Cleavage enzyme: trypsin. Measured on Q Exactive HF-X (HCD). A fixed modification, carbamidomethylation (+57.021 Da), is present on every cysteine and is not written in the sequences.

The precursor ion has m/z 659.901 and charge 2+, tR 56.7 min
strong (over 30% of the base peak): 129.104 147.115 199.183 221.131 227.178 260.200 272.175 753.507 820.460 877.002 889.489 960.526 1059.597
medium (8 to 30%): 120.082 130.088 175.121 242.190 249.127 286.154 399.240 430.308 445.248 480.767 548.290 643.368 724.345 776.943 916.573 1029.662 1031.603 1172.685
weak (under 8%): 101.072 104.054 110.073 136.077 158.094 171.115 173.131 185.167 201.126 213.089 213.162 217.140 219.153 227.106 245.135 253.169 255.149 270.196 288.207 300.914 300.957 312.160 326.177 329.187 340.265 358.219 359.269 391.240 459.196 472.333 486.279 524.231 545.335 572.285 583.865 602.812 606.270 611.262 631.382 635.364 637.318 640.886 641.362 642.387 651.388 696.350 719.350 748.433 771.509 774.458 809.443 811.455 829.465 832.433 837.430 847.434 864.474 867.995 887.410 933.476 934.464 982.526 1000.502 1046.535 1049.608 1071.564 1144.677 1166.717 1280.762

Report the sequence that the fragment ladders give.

A neutral mass of 1317.787 Da follows from the precursor at m/z 659.901 with charge 2+.

y series (read from the C-terminus; start 19.018, water plus a proton):
y1 147.115: +128.097 = K
y2 260.200: +113.085 = L/I
y3 359.269: +99.069 = V
y4 430.308: +71.039 = A
y5 545.335: +115.027 = D
y7 771.509: +226.174 = perhaps L/I + L/I
y9 1049.608: +278.099 = tentatively D + Y, or F + M, order unknown
Step from the last y ion to MH+: 269.19 = tentatively L/I + R, order unknown

With a proton (1.007) as the starting point, the b ladder from the N-terminus reads:
b2 270.196: +269.189 = tentatively L/I + R, order unknown
b4 548.290: +278.094 = tentatively D + Y, or F + M, or M + M(+15.99), order unknown
b6 774.458: +226.168 = perhaps L/I + L/I
b7 889.489: +115.031 = D
b8 960.526: +71.037 = A
b9 1059.597: +99.071 = V
b10 1172.685: +113.088 = L/I
From the final b ion to the full peptide (MH+, water subtracted): 128.10 = K

Reading, N- to C-terminus: <269.189><278.094><226.168>DAVLK (unresolved stretches are given as masses). Mass does not tell L from I, so L stands for either.

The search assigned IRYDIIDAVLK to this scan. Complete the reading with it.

Gap 269.189 -> IR (269.185)
Gap 278.094 -> YD (278.090)
Gap 226.168 -> II (226.168)
Whole peptide: calculated 1317.766 Da, measured 1317.787.

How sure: 0.99
Fragment ions:
y1-H2O 129.104
y1-NH3 130.088
Imm-Y 136.077
y1 147.115
y2-H2O 242.190
b2-NH3 253.169
y2 260.200
b2 270.196
y3 359.269
y4 430.308
b7++ 445.248
b8++ 480.767
y5 545.335
b4 548.290
b5-H2O 643.368
precursor-NH3++ 651.388
y7 771.509
b6 774.458
b7 889.489
b8 960.526
a9 1031.603
y9 1049.608
b9 1059.597
b10 1172.685